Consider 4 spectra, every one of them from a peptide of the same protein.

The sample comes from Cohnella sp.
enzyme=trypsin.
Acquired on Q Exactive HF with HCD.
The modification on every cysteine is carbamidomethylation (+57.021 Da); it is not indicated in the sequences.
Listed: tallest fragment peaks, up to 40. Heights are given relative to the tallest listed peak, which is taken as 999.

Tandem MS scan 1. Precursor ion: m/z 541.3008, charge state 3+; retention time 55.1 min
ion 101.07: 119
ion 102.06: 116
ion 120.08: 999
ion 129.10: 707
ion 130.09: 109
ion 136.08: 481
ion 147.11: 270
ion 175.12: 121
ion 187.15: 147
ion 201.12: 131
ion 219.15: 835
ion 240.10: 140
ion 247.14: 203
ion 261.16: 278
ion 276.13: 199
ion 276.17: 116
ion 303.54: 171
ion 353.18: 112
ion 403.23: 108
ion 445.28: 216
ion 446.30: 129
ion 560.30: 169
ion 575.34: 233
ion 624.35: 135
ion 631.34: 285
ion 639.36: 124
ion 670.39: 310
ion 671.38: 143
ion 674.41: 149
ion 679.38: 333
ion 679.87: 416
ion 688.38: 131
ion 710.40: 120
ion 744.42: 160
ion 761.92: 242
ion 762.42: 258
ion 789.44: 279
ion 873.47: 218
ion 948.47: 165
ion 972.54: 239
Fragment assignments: 147.11 = y1 +K; 261.16 = y2 +N; 445.28 = y4 +AL; 560.30 = y5 +D; 631.34 = y6 +A; 744.42 = y7 +I; 873.47 = y8 +E; 972.54 = y9 +V; 624.35 = y11^2 +FK; 688.38 = y12^2 +Q; 761.92 = y13^2 +F; 247.14 = b2 +VF; 129.10 = y1-H2O; 130.09 = y1-NH3; 679.38 = y12-H2O^2; 679.87 = y12-NH3^2; 219.15 = a2; 276.13 = internal FQ; 276.17 = internal FK; 101.07 = imm. Q; 102.06 = imm. E; 120.08 = imm. F; 762.42 = y13^2 iso1
Possible peptides:
1) VFQFKVEIADALNK - highly likely

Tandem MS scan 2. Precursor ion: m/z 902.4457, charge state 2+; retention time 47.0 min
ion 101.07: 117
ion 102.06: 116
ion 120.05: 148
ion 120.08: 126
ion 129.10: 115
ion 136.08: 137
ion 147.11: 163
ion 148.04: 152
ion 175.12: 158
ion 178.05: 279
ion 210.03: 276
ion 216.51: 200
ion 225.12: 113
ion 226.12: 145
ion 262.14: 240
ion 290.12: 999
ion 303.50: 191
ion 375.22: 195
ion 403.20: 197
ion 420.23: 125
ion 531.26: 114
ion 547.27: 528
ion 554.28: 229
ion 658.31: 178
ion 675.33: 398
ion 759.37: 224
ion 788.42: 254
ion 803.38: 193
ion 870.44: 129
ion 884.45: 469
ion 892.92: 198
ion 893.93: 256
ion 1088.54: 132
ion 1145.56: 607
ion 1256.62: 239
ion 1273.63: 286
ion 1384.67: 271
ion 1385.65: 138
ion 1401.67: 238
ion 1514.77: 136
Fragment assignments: 147.11 = y1 +K; 262.14 = y2 +D; 547.27 = y5 +GDI; 675.33 = y6 +Q; 788.42 = y7 +I; 1088.54 = y9 +NW; 1145.56 = y10 +G; 1273.63 = y11 +Q; 1401.67 = y12 +Q; 1514.77 = y13 +I; 290.12 = b3 +AAM[Oxidation]; 403.20 = b4 +I; 531.26 = b5 +Q; 129.10 = y1-H2O; 658.31 = y6-NH3; 1256.62 = y11-NH3; 1384.67 = y12-NH3; 226.12 = b3-CH4SO; 893.93 = precursor-NH3^2; 101.07 = imm. Q
Possible peptides:
1) AAM[Oxidation]IQQGNWIQGDIDK - almost certain

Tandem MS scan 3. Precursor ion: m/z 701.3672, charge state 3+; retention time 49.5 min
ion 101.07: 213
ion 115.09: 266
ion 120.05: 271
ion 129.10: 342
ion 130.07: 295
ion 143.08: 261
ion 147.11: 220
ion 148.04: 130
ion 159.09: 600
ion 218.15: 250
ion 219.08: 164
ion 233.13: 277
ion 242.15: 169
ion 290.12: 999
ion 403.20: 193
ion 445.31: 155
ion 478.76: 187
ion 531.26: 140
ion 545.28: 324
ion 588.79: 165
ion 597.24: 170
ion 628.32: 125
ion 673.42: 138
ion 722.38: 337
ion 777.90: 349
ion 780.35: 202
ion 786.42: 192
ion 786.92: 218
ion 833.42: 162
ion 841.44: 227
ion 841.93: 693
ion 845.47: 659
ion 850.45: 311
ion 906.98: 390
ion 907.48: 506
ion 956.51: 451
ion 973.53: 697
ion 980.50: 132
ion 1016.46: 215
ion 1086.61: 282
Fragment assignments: 147.11 = y1 +K; 218.15 = y2 +A; 445.31 = y4 +KV; 673.42 = y6 +ID; 845.47 = y8 +GD; 973.53 = y9 +Q; 1086.61 = y10 +I; 722.38 = y13^2 +GNW; 786.42 = y14^2 +Q; 850.45 = y15^2 +Q; 906.98 = y16^2 +I; 980.50 = y17^2 +M[Oxidation]; 143.08 = b2 +AA; 290.12 = b3 +M[Oxidation]; 403.20 = b4 +I; 531.26 = b5 +Q; 1016.46 = b9; 129.10 = y1-H2O; 956.51 = y9-NH3; 478.76 = y9-NH3^2; 777.90 = y14-NH3^2; 841.44 = y15-H2O^2; 841.93 = y15-NH3^2; 115.09 = a2; 219.08 = internal AM[Oxidation]; 242.15 = internal IQ; 101.07 = imm. Q; 159.09 = imm. W; 786.92 = y14^2 iso1; 907.48 = y16^2 iso1
Possible peptides:
1) AAM[Oxidation]IQQGNWIQGDIDKVAK - highly likely

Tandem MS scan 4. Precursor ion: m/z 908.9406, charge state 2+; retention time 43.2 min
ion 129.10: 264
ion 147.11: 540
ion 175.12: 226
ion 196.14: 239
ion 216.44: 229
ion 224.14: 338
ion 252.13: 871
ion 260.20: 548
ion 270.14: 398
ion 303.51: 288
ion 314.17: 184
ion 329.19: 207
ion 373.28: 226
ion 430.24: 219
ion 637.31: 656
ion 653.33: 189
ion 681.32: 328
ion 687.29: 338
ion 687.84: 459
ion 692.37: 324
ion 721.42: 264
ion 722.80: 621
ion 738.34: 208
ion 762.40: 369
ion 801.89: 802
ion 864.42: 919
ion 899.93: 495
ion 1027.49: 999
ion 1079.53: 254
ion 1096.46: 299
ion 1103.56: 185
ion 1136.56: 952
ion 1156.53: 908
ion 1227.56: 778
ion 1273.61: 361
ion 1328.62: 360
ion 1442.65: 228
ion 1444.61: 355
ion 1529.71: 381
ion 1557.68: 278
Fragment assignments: 147.11 = y1 +K; 260.20 = y2 +L; 373.28 = y3 +L; 721.42 = y6 +YNA; 1079.53 = y10; 1136.56 = y11 +G; 1273.61 = y12 +H; 637.31 = y12^2; 687.84 = y13^2 +T; 801.89 = y15^2 +VE; 314.17 = b3 +VDV; 681.32 = b6 +ETH; 738.34 = b7 +G; 1096.46 = b11; 687.29 = b13^2 +YN; 1444.61 = b14 +A; 722.80 = b14^2; 1557.68 = b15 +L; 129.10 = y1-H2O; 653.33 = a6; 899.93 = precursor-H2O^2
Possible peptides:
1) VDVETHGGGEDYNALLK - almost certain
Further peaks fit a co-eluting peptide: SSISNTAEYGDYVTGPR [z=2] - 175.12 = y1; 329.19 = y3; 430.24 = y4; 692.37 = y6; 864.42 = y8; 1027.49 = y9; 1156.53 = y10; 1227.56 = y11; 1328.62 = y12; 1442.65 = y13

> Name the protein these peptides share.
Extracellular solute-binding protein (KB449_26640, A0ABT6TP79, Cohnella hashimotonis).

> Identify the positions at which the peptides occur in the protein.
VFQFKVEIADALNK (62-75), VDVETHGGGEDYNALLK (88-104), AAMIQQGNWIQGDIDK (285-300), AAMIQQGNWIQGDIDKVAK (285-303).

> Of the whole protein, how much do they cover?
50 of 439 residues; coverage 11%.